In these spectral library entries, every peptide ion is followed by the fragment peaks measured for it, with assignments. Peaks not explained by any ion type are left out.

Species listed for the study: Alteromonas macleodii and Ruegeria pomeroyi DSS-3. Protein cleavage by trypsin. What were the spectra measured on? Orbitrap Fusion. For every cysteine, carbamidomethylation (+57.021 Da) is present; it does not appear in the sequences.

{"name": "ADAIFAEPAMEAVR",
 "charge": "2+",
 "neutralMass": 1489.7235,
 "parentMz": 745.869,
 "masses": [157.133,159.076,169.097,171.113,175.119,185.128,187.071,191.118,201.087,219.114,227.103,230.113,240.098,258.108,300.157,332.197,343.198,345.225,348.155,371.192,500.213,756.372,773.397,884.424,902.440,973.476,1120.545],
 "heights": [11,6,8,4,20,6,29,6,10,10,4,11,5,86,14,5,22,10,4,14,6,5,100,4,30,52,74],
 "label": ["int(AI-CO)","a2","int(PA)","int(AV)","y1","int(AI)","b2","int(FA-CO)","int(AE)","int(FA)","int(EP)","a3","b3-H2O","b3","int(DAI)","int(AIF)","a4","y3","int(FAE)","b4","int(PAMEA)","y7-NH3","y7","y8-H2O","y8","y9","y10"]}
Confidence: 0.99

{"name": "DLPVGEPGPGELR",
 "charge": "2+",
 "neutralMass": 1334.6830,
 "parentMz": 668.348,
 "masses": [155.081,169.133,175.119,187.071,197.128,201.123,229.118,254.150,271.178,284.124,286.138,288.203,308.160,326.171,363.200,383.192,438.198,482.262,545.289,554.293,571.319,583.308,611.307,628.341,707.384,725.393,854.436,893.447,911.457,919.451,920.452,1010.525,1107.578],
 "heights": [1,39,5,1,25,19,6,12,2,3,2,10,1,8,5,29,2,1,1,16,4,2,2,5,1,100,6,2,50,1,1,13,15],
 "label": ["int(PG)","int(PV-CO)","y1","int(GE)","int(PV)","a2","b2","int(PVG)","y2-NH3","int(GEP)","int(VGE)","y2","b3-H2O","b3","y7^2+","int(PVGE)","int(PGPGE)","b5","y11-H2O^2+","y11^2+","y5","a6","b6","y6","y7-H2O","y7","y8","y9-H2O","y9","b10","b10 isotope","y10","y11"]}
Confidence: 0.99

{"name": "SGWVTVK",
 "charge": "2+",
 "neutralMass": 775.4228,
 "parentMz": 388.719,
 "masses": [159.092,173.128,183.113,201.123,215.139,216.113,228.171,244.108,246.181,258.160,286.155,308.178,313.128,316.691,331.140,343.176,347.228,428.288,444.224,446.300,632.376,689.397],
 "heights": [100,14,8,17,2,11,4,23,29,13,10,23,2,3,12,5,46,8,4,56,24,20],
 "label": ["imm. W","int(VT-CO)","int(VT-H2O)","int(VT)","y4-NH3^2+","int(GW-CO)","y2-H2O","int(GW)","y2","int(WV-CO)","int(WV)","y5-NH3^2+","b3-H2O","y5^2+","b3","int(GWV)","y3","y4-H2O","int(GWVT)","y4","y5","y6"]}
Confidence: 0.99

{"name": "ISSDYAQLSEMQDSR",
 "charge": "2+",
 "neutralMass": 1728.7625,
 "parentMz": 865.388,
 "masses": [158.092,173.128,175.119,183.113,200.103,201.123,235.107,251.102,262.151,270.144,272.088,279.097,290.098,350.134,363.165,366.129,377.177,385.172,403.182,437.166,453.162,505.237,538.249,566.249,636.275,765.322,852.350,965.434,1075.483,1093.494,1164.530,1327.594,1328.596,1442.617,1443.627,1529.657,1530.653,1616.687,1617.688],
 "heights": [7,14,34,8,8,20,9,9,77,7,11,9,25,9,11,14,13,7,15,9,14,13,12,6,31,26,100,72,11,49,62,16,18,8,9,11,11,7,10],
 "label": ["y1-NH3","a2","y1","b2-H2O","int(AQ)","b2","int(YA)","int(DY-CO)","y2","b3-H2O","int(SSD-H2O)","int(DY)","int(SSD)","int(DYA)","int(YAQ)","int(SDY)","y3","b4-H2O","b4","int(SDYA)","int(SSDY)","y4","y9-H2O^2+","b5","y5","y6","y7","y8","y9-H2O","y9","y10","y11","y11 isotope","y12","y12 isotope","y13","y13 isotope","y14","y14 isotope"]}
Confidence: 0.99